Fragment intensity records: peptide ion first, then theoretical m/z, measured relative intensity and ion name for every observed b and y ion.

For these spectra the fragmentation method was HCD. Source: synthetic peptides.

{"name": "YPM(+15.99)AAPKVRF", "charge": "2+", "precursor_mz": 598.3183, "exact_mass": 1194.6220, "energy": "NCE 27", "productMz": [166.086,261.123,322.187,408.159,468.260,479.196,515.779,516.787,550.233,646.404,717.441,788.478,935.513,1032.566], "i": [3,6,2,4,20,5,5,100,10,34,15,20,16,1], "annotation": ["y1+","b2+","y2+","b3+","y8++","b4+","b9++","y9++","b5+","y5+","y6+","y7+","y8+","y9+"]}

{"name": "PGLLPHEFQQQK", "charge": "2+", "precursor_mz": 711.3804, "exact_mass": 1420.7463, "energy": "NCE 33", "productMz": [147.113,155.081,268.166,275.171,381.250,403.230,472.733,478.302,510.269,521.259,531.289,574.298,577.801,662.854,678.357,744.404,807.400,891.472,944.458,1019.531,1041.511,1147.589,1154.595,1324.701], "i": [8,41,100,4,13,2,9,2,1,16,5,2,2,1,12,4,11,3,10,5,76,5,3,1], "annotation": ["y1+","b2+","b3+","y2+","b4+","y3+","y7++","b5+","b9++","y8++","y4+","b10++","y9++","y11++","y5+","b7+","y6+","b8+","y7+","b9+","y8+","b10+","y9+","y11+"]}

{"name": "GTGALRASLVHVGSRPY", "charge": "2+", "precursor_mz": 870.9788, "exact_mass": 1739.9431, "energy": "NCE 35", "productMz": [159.076,182.081,216.098,279.134,287.135,400.219,435.235,522.267,532.304,556.320,579.289,581.838,593.322,610.349,627.357,653.865,671.373,678.357,714.389,727.915,731.916,763.434,780.442,791.944,815.416,827.473,914.484,926.542,1027.568,1063.601,1114.600,1162.669,1185.637,1219.691,1306.723], "i": [4,3,4,43,20,10,7,5,45,22,32,19,4,17,3,8,6,17,14,5,100,5,14,6,42,15,27,58,12,25,25,12,43,5,5], "annotation": ["b2+","y1+","b3+","y2+","b4+","b5+","y3+","y4+","b11++","b6+","y5+","b12++","y11++","b13++","b7+","b14++","y12++","y6+","b8+","y13++","b15++","y14++","b16++","y15++","y7+","b9+","y8+","b10+","y9+","b11+","y10+","b12+","y11+","b13+","b14+"]}

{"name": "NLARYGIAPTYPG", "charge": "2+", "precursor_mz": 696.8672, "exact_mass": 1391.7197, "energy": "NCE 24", "productMz": [173.092,228.134,336.155,430.243,455.272,478.769,529.293,534.256,605.293,610.825,659.351,675.357,788.441,859.478,1057.579,1165.600,1220.642], "i": [100,4,12,2,2,2,5,18,5,7,3,2,12,36,15,3,56], "annotation": ["y2+","b2+","y3+","b8++","b4+","b9++","b10++","y5+","y6+","b11++","b12++","b6+","b7+","b8+","b10+","y11+","b11+"]}

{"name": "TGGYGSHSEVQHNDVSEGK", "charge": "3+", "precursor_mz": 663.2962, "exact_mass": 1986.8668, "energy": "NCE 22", "productMz": [159.076,204.134,216.098,379.161,443.207,488.212,507.236,519.277,552.241,556.770,620.771,660.274,664.807,677.792,733.337,735.306,748.347,776.853,784.840,805.364,876.348,885.406,886.895,892.877,915.406,921.388,943.917,975.417,1103.475], "i": [11,36,12,9,21,2,4,4,2,14,16,5,18,14,29,24,18,15,6,100,10,15,10,81,43,10,12,4,6], "annotation": ["b2+","y2+","b3+","b4+","y8++","b10++","y9++","y5+","b11++","y10++","b12++","b7+","y12++","b13++","y13++","b14++","y7+","y14++","b15++","y15++","b9+","y8+","y16++","b17++","y17++","b18++","y18++","b10+","b11+"]}

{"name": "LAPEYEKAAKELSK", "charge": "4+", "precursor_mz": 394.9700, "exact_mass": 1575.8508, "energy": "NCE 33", "productMz": [147.113,185.128,234.145,302.687,338.205,347.229,373.724,389.552,416.216,437.771,464.917,476.271,487.253,502.293,583.824,604.366,648.346,675.404,696.872,746.441,874.536,1003.578,1166.642], "i": [63,71,80,8,15,44,22,2,2,36,100,41,1,17,55,28,46,41,9,49,21,9,2], "annotation": ["y1+","b2+","y2+","y5++","y6++","y3+","y7++","y10+++","b7++","y8++","y12+++","y4+","b9++","y9++","y10++","y5+","y11++","y6+","y12++","y7+","y8+","y9+","y10+"]}

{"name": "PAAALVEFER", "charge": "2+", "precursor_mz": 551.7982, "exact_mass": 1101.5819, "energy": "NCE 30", "productMz": [169.097,175.119,240.134,304.162,311.171,396.716,424.255,451.230,523.324,580.273,652.366,679.341,792.425,863.462,934.499,1005.536], "i": [69,9,64,2,52,1,22,14,6,32,2,65,53,50,100,57], "annotation": ["b2+","y1+","b3+","y2+","b4+","y6++","b5+","y3+","b6+","y4+","b7+","y5+","y6+","y7+","y8+","y9+"]}

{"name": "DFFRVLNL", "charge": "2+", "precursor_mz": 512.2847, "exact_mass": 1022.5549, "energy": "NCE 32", "productMz": [132.102,246.145,263.103,283.640,566.272,614.398,665.341,761.467,778.425,892.468], "i": [30,26,15,5,41,19,42,100,82,53], "annotation": ["y1+","y2+","b2+","b4++","b4+","y5+","b5+","y6+","b6+","b7+"]}

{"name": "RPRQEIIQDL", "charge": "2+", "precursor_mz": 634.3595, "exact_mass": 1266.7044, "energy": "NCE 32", "productMz": [132.102,247.129,254.161,334.185,375.187,390.727,447.269,511.299,568.812,893.532,1111.611], "i": [5,4,5,17,3,8,11,23,100,3,7], "annotation": ["y1+","y2+","b2+","b5++","y3+","b6++","b7++","b8++","b9++","b7+","y9+"]}

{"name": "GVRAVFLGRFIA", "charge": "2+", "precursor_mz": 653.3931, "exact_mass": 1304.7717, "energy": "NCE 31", "productMz": [157.097,203.139,313.198,478.793,552.327,563.330,575.348,608.869,630.372,743.456,800.478,823.482,993.588], "i": [13,13,47,100,38,24,16,80,21,33,15,67,83], "annotation": ["b2+","y2+","b3+","b9++","b10++","y5+","y10++","b11++","b6+","b7+","b8+","y7+","y9+"]}

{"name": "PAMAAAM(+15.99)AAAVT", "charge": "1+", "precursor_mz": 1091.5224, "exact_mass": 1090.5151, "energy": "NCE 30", "productMz": [120.066,169.097,300.138,371.175,442.212,513.249,660.284,731.321,802.359,873.396,972.464], "i": [3,21,35,65,88,100,63,79,92,81,22], "annotation": ["y1+","b2+","b3+","b4+","b5+","b6+","b7+","b8+","b9+","b10+","b11+"]}

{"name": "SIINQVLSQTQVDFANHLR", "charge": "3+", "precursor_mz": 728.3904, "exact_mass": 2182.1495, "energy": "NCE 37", "productMz": [175.119,201.123,213.135,288.203,314.207,379.209,425.262,428.250,436.722,486.257,539.305,556.309,600.810,610.342,655.377,664.839,708.355,757.410,764.897,814.431,872.437,971.506,1099.564,1200.612,1328.671,1415.703,1528.787,1627.855], "i": [25,99,2,19,15,6,22,13,3,5,31,10,8,40,5,3,10,91,7,3,100,69,40,57,13,39,20,4], "annotation": ["y1+","b2+","y3++","y2+","b3+","y6++","y3+","b4+","y7++","y8++","y4+","b5+","y10++","y5+","b6+","y11++","y12++","y6+","y13++","y14++","y7+","y8+","y9+","y10+","y11+","y12+","y13+","y14+"]}

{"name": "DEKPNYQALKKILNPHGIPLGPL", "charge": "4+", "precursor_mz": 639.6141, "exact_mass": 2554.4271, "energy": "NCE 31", "productMz": [229.155,245.077,286.176,373.172,496.313,630.679,649.686,658.354,687.381,714.896,719.732,757.427,771.438,776.434,828.459,945.515,974.026,1030.568,1059.510], "i": [88,2,27,2,8,2,28,2,100,2,16,21,4,94,3,2,2,16,1], "annotation": ["y2+","b2+","y3+","b3+","y5+","b16+++","b17+++","b11++","b18+++","b12++","b19+++","b20+++","b13++","b21+++","b14++","b16++","b17++","b18++","b9+"]}

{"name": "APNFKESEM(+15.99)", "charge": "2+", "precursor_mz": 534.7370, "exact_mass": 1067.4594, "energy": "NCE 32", "productMz": [166.053,169.097,283.140,295.096,382.128,430.208,499.218,511.170,558.303,639.265,687.346,774.378,786.334,900.377,903.421,997.430], "i": [57,20,6,5,6,5,100,4,2,24,3,3,32,47,7,5], "annotation": ["y1+","b2+","b3+","y2+","y3+","b4+","y8++","y4+","b5+","y5+","b6+","b7+","y6+","y7+","b8+","y8+"]}